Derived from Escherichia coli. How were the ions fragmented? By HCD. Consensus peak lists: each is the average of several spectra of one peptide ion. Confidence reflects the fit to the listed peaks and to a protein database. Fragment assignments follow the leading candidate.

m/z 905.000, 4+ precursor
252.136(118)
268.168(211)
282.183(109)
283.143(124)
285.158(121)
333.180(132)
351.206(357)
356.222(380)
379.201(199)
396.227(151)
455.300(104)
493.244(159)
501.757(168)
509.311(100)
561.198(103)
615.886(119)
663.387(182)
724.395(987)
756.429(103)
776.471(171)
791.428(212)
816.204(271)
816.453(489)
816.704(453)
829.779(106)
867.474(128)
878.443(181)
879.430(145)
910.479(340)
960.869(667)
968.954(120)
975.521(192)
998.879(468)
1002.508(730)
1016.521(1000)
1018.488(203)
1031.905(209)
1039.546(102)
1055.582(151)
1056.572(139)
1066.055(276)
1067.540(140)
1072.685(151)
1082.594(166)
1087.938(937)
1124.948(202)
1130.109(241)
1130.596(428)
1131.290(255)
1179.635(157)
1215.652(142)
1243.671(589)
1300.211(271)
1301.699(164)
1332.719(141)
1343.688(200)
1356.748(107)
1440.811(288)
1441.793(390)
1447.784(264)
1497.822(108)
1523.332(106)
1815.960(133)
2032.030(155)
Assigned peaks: y3 +DAK 333.18, y13 1447.78, y13 2+ 724.40, y17 2+ 910.48, y19 +PD 2032.03, y19 2+ 1016.52, y20 2+ +V 1066.06, y21 2+ +K 1130.11, y22 2+ +V 1179.64, y24 2+ +GA 1243.67, y25 2+ +I 1300.21, y26 2+ +L 1356.75, y28 2+ +PA 1440.81, y28 3+ 960.87, y29 2+ +N 1497.82, y29 3+ 998.88, y30 3+ +V 1031.91, y31 3+ +A 1055.58, y32 3+ +P 1087.94, y32 4+ 816.20, b3 +IIE 356.22, y12-H2O 1332.72, internal PAV 268.17, internal PAL 282.18, internal NPA 283.14, internal AVN 285.16, internal NPAL 396.23, y32 4+ 13C 816.45, y32 4+ 13C2 816.70, y21 2+ 13C 1130.60
Interpretation: IIEPAVNPALIGAVKVPDGTVDPFRLTAANMLDAK
How sure: 0.90
Share of listed intensity explained: 62%